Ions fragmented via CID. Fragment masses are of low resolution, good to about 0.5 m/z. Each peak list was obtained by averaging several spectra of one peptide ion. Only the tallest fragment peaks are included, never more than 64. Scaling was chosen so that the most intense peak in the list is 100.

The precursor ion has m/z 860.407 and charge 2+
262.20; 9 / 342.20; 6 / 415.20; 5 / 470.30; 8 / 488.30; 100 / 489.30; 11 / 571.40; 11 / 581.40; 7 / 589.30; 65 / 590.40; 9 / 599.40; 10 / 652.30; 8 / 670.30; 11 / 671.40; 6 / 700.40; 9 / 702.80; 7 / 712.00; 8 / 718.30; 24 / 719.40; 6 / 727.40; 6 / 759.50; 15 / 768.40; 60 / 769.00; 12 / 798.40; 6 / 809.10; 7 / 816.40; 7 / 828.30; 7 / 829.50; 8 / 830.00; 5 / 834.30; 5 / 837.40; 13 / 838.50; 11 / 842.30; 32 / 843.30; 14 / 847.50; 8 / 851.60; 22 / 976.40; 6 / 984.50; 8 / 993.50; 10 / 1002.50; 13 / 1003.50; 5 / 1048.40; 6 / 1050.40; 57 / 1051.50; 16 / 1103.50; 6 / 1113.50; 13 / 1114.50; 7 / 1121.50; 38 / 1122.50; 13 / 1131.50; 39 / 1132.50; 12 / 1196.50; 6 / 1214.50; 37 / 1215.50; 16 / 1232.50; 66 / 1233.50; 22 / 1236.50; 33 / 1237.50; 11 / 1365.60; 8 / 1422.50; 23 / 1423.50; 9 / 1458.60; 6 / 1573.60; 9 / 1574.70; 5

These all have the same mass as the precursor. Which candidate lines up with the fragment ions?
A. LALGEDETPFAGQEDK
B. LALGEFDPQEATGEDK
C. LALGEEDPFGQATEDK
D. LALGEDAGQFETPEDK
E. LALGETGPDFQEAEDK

Option: D; peptide: LALGEDAGQFETPEDK. Matched b and y ions stand at 11 for A, 9 for B, 8 for C, 20 for D and 9 for E.

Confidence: very high, 99%
Explained peaks: 262.20: y2 | 488.30: y4 | 489.30: y4 isotope | 581.40: b6-H2O | 589.30: y5 | 590.40: y5 isotope | 599.40: b6 | 652.30: b7-H2O | 670.30: b7 | 671.40: b7 isotope | 702.80: y13-H2O++ | 712.00: y13++ | 718.30: y6 | 719.40: y6 isotope | 727.40: b8 | 759.50: y14-H2O++ | 768.40: y14++ | 837.40: b9-H2O | 847.50: y7-H2O | 851.60: parent-H2O++ | 976.40: y8-NH3 | 984.50: b10-H2O | 993.50: y8 | 1002.50: b10 | 1003.50: b10 isotope | 1050.40: y9 | 1051.50: y9 isotope | 1113.50: b11-H2O | 1121.50: y10 | 1122.50: y10 isotope | 1131.50: b11 | 1132.50: b11 isotope | 1214.50: b12-H2O | 1232.50: b12 | 1233.50: b12 isotope | 1236.50: y11 | 1237.50: y11 isotope | 1365.60: y12 | 1422.50: y13 | 1423.50: y13 isotope | 1458.60: b14 | 1573.60: b15 | 1574.70: b15 isotope